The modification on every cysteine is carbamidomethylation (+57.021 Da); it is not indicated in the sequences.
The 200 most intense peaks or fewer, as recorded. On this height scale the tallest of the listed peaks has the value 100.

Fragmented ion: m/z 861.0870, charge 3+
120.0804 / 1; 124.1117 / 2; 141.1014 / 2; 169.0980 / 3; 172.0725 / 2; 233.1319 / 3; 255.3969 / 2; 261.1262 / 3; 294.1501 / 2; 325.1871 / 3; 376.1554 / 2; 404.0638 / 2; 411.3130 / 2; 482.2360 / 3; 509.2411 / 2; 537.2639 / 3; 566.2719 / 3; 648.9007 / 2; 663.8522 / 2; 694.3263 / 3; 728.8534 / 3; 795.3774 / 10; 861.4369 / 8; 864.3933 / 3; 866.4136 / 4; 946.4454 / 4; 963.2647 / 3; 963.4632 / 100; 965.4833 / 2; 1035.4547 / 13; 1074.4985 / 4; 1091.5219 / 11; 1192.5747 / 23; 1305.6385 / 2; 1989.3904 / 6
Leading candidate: M[+15.9949]LDFNNINGLQLTQPATQGGYGGR - 99%
Mods: oxidation on M1; Theoretical neutral mass: 2580.2391 Da; Precursor error: +0.0 ppm; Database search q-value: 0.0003; Residues whose order the peaks leave open: M1-L2, F4-I7, N8-G9, L10-Q11, G20-R24
Annotated peaks:
m/z 120.0804: imm(F)
m/z 141.1014: int(PA-CO)
m/z 169.0980: int(PA)
m/z 172.0725: int(NG)
m/z 233.1319: a2
m/z 261.1262: b2
m/z 376.1554: b3
m/z 482.2360: y10²⁺
m/z 509.2411: y5
m/z 537.2639: y11-H2O²⁺
m/z 566.2719: y6
m/z 694.3263: y7
m/z 795.3774: y8
m/z 864.3933: b7
m/z 866.4136: y9
m/z 946.4454: y10-NH3
m/z 963.4632: y10
m/z 1035.4547: b9
m/z 1074.4985: y11-NH3
m/z 1091.5219: y11
m/z 1192.5747: y12
m/z 1305.6385: y13

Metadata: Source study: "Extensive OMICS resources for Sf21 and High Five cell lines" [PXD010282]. The study covers Spodoptera frugiperda and Trichoplusia ni. The proteins were cleaved with trypsin. Processing: isotope clusters collapsed and converted to charge 1; other peaks left as measured.